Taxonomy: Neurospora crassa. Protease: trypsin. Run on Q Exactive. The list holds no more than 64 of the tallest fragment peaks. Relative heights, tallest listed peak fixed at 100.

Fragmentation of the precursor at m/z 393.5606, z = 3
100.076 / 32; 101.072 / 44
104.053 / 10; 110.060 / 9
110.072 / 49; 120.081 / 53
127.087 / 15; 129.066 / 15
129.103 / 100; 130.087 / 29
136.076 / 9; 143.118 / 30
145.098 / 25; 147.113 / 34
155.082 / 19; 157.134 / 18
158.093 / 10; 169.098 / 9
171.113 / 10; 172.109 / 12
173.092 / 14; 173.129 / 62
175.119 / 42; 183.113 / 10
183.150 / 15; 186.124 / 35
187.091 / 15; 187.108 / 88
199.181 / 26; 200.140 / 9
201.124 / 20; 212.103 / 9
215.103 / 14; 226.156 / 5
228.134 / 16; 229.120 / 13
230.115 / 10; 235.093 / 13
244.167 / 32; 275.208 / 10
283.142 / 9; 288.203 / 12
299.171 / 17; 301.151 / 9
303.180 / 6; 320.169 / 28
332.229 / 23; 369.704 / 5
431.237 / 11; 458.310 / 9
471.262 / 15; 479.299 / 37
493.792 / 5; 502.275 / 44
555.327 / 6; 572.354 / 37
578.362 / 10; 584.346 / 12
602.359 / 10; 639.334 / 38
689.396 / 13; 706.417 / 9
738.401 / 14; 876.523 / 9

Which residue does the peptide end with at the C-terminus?
The residue is glutamine (Q).

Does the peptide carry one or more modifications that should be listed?
No, there is none to report.

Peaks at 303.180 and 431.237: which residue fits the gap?
Difference 128.057, in line with glutamine (Q) (residue mass 128.059).

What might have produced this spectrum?
IIDVVHAQRQ [98%]

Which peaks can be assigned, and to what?
imm. H (110.072), imm. Q (101.072), y4 (502.275), y5 (639.334), y5++ (320.169), a2 (199.181), y1-H2O (129.066), y6 (738.401), y3 (431.237), y2 (303.180), y6++ (369.704)

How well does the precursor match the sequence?
Calculated m/z 393.5595 implies an error of +2.7 ppm.